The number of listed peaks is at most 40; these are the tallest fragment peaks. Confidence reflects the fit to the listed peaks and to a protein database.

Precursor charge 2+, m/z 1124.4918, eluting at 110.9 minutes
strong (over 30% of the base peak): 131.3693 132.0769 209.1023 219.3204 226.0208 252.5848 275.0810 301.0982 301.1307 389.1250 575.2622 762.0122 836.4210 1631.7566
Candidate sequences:
#1 NC[+57.0215]NIDPEVYSGFAFGMGVDR | unlikely, 30%
Neutral mass: 2246.969 Da
Marked peaks: y15 at 1631.7566, b2 at 275.0810, b3 at 389.1250

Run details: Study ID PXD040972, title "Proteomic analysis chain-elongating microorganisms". Sample conditions: organism: Clostridium kluyveri-dominated enrichment culture; material: cell pellet; medium: mineral medium. Proteins were proteolysed with trypsin. The fragmentation method was HCD, and the measurements were made on Q Exactive.